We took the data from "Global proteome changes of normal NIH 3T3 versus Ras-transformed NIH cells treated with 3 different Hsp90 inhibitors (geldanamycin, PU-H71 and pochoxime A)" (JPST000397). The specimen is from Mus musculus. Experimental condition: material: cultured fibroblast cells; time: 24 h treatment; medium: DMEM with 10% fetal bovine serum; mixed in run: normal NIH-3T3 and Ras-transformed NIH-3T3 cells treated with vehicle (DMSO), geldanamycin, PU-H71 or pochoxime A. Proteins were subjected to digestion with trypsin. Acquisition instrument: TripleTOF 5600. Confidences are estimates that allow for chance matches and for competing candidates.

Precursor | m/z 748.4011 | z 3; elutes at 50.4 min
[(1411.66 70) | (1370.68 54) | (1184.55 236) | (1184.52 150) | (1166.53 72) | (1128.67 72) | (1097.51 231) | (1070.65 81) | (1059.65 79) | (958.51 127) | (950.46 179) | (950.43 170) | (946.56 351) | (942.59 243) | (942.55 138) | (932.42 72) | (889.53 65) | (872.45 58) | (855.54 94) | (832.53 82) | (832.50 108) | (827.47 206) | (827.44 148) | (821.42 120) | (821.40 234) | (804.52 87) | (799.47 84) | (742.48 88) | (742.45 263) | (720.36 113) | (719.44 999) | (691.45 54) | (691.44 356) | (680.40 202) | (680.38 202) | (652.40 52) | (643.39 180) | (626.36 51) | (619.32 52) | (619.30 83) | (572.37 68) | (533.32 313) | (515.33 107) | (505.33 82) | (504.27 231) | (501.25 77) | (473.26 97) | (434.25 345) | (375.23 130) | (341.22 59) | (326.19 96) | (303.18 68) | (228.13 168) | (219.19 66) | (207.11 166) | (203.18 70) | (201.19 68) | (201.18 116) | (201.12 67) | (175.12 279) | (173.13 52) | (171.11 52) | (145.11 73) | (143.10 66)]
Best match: (+304.21)-EVFFMNTQSIVQLVQR
Estimated confidence: very likely, 90%
Modified residues: an iTRAQ 8-plex tag on the N-terminus; Molecular formula: C94[13C]7H163N26[15N]O28S; Intensity explained: 31%; Bond coverage: 13 of 15; Neutral mass: 2242.181 Da; Order taken from the database: N6-T7, L13-V14
Fragment ions: y1 = 175.12 | y2 = 303.18 | b1 = 434.25 | a2 = 505.33 | y4 = 515.33 | b2 = 533.32 | y5-NH3 = 626.36 | y5 = 643.39 | a3 = 652.40 | b3 = 680.40 | y6 = 742.45 | a4 = 799.47 | b4 = 827.47 | y7 = 855.54 | y8 = 942.59 | b5 = 958.51 | y9 = 1070.65 | b9-H2O = 1370.68